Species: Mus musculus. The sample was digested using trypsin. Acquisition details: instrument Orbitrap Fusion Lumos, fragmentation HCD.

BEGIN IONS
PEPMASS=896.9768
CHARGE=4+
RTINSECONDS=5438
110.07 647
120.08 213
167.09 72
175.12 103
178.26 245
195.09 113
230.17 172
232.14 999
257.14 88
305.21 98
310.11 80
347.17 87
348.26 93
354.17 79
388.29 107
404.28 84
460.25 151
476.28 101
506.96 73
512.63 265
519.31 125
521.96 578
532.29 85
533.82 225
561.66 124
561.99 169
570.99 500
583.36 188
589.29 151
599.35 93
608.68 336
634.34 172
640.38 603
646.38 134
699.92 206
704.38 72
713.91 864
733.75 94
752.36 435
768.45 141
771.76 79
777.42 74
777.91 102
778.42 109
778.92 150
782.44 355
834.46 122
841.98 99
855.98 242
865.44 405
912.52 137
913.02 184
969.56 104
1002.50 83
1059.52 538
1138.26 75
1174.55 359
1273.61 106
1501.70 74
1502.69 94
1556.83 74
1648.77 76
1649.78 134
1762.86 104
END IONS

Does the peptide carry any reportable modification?
Yes. Modification entry: a TMTpro tag on the N-terminus and a TMTpro tag on K4.

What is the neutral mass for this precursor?
The calculation (m/z − 1.00728) × 4 returns 3583.878 Da.

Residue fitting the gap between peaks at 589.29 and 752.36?
With a residue mass of 163.06, tyrosine (Y) matches the gap of 163.07.

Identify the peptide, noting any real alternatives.
[TMTpro]-VDDK[TMTpro]VNFHFILFNNVDGHLYELDGR
Match confidence: very strong

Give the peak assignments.
110.07 → immonium H
120.08 → immonium F
167.09 → GH-CO internal
175.12 → y1
195.09 → GH internal
232.14 → y2
305.21 → whole tag
310.11 → DGH internal
347.17 → y3
404.28 → b1
460.25 → y4
519.31 → b2
521.96 → b8^3+
533.82 → b4^2+
570.99 → b9^3+
583.36 → b5^2+
589.29 → y5
608.68 → b10^3+
634.34 → b3
640.38 → b6^2+
646.38 → b11^3+
713.91 → b7^2+
752.36 → y6
782.44 → b8^2+
855.98 → b9^2+
865.44 → y7
912.52 → b10^2+
913.02 → b10^2+ iso1
1002.50 → y8
1059.52 → y9
1174.55 → y10
1273.61 → y11
1501.70 → y13
1648.77 → y14
1649.78 → y14 iso1

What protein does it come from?
Ubiquitin carboxyl-terminal hydrolase isozyme L1 (Uchl1, Q9R0P9), residues 154 to 178.